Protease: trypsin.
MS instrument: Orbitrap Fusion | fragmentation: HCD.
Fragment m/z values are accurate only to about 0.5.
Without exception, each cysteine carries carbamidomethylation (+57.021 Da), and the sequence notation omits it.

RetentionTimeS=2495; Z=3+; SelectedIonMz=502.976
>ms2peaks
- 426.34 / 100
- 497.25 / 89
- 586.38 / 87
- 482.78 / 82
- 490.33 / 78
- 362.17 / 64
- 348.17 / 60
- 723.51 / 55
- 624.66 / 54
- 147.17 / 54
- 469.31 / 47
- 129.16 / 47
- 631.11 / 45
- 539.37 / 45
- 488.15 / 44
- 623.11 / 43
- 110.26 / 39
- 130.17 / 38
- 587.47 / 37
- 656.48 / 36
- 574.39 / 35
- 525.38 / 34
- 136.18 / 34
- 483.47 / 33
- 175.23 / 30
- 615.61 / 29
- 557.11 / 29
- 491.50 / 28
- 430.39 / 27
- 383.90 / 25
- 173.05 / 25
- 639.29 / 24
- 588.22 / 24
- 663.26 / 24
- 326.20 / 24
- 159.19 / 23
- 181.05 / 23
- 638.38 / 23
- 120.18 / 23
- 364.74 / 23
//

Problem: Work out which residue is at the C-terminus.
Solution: Residue: lysine (K).

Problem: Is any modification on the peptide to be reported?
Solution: Modifications to report: none.

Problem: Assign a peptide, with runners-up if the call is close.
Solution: TRASLGHQLILGLK
Match probability: 99%

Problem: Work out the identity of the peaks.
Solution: b8^2+ at 426.34, p-H2O^3+ at 497.25, b6 at 586.38, b9^2+ at 482.78, b7^2+ at 362.17, b7 at 723.51, b12^2+ at 624.66, y1 at 147.17, y1-H2O at 129.16, b10^2+ at 539.37, imm(H) at 110.26, b6 iso1 at 587.47, y6 at 656.48, y5-H2O at 525.38, b12-H2O^2+ at 615.61, y4 at 430.39, y3^2+ at 159.19, y6-H2O at 638.38, y10^3+ at 364.74